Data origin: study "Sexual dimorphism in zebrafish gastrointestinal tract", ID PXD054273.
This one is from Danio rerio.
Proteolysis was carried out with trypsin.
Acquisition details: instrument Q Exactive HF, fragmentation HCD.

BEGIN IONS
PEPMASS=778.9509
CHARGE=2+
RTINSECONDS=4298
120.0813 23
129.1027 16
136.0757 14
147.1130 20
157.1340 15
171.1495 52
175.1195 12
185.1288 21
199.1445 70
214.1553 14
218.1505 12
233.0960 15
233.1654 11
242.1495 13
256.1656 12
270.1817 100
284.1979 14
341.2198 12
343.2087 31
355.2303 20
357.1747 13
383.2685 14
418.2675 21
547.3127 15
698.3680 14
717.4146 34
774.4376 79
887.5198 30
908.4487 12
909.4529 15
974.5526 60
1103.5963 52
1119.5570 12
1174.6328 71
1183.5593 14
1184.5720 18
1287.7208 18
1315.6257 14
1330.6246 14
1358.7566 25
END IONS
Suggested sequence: VVALAESLGGIESLAK, 99%
PTMs: none
Mass error: +3.3 ppm
Matched intensity: 75%
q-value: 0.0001
Protein: Cystathionase (Cystathionine gamma-lyase), like isoform X1 (cthl, A0AC58JR39)
Organism: Danio rerio
Measured neutral mass: 1555.887 Da
Fragment annotation:
m/z 270.1817: b3
m/z 774.4376: y8
m/z 1174.6328: y12
m/z 199.1445: b2
m/z 974.5526: y10
m/z 1103.5963: y11
m/z 171.1495: a2
m/z 717.4146: y7
m/z 887.5198: y9
m/z 1358.7566: y14
m/z 185.1288: AL internal
m/z 418.2675: y4
m/z 147.1130: y1
m/z 1287.7208: y13
m/z 129.1027: y1-H2O
m/z 157.1340: AL-CO internal
m/z 547.3127: y5
m/z 383.2685: b4
m/z 284.1979: VAL internal
m/z 357.1747: GGIE internal
m/z 341.2198: LGGI internal
m/z 256.1656: ALA internal
m/z 218.1505: y2